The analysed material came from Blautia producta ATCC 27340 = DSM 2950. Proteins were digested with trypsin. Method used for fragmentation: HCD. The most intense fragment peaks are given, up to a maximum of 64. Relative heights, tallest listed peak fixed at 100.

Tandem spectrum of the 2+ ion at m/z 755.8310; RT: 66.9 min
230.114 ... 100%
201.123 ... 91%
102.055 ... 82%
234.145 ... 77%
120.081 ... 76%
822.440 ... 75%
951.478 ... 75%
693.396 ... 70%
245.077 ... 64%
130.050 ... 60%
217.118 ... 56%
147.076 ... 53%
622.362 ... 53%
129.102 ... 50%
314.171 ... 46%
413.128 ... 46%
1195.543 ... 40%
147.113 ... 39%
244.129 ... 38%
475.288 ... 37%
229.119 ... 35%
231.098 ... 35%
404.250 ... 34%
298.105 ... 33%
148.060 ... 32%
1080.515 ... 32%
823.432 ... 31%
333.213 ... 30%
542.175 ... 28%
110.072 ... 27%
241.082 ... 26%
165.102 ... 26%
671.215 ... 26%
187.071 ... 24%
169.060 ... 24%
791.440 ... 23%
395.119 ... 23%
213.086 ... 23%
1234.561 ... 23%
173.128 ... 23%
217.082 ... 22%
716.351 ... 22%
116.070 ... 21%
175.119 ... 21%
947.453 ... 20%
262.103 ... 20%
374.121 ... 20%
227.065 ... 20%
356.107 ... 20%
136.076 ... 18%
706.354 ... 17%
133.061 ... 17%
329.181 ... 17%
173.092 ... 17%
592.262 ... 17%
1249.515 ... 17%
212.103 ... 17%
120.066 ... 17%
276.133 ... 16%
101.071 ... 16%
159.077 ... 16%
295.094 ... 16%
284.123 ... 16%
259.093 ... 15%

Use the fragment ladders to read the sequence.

The precursor has m/z 755.8310 and charge 2+, which gives a neutral mass of 1509.647 Da.

y fragments, read from the C-terminus, starting with one water and one proton (19.018):
y1 147.113: +128.095 = K
y2 234.145: +87.032 = S
y3 333.213: +99.068 = V
y4 404.250: +71.037 = A
y5 475.288: +71.038 = A
y7 693.396: +218.108 = a gap that could be A + F
y8 822.440: +129.044 = E
y9 951.478: +129.038 = E
y10 1080.515: +129.037 = E
y11 1195.543: +115.028 = D
From the last y ion up to MH+: 315.11 = a gap that could be E + W

So far the sequence reads [315.11 Da]DEEE[218.108 Da]AAVSK, with masses in place of the unread parts.

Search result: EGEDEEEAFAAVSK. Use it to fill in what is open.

315.11: EGE, 315.107 by calculation
218.108: AF, 218.106 by calculation
Peptide mass: 1509.647 Da (calculated).

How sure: almost certain
Peak labels:
a1	102.055
immonium F	120.081
y1-H2O	129.102
y1	147.113
a2	159.077
b2-H2O	169.060
b2	187.071
int(ED-CO)	217.082
y2-NH3	217.118
int(ED-H2O)	227.065
int(EE-CO)	231.098
y2	234.145
int(EE-H2O)	241.082
int(ED)	245.077
int(EE)	259.093
b3-H2O	298.105
int(AAVS)	329.181
y3	333.213
int(EDE-H2O)	356.107
int(EDE)	374.121
y4	404.250
b4-H2O	413.128
y5	475.288
b5-H2O	542.175
b6-H2O	671.215
y7	693.396
y8	822.440
y9	951.478
y10	1080.515
y11	1195.543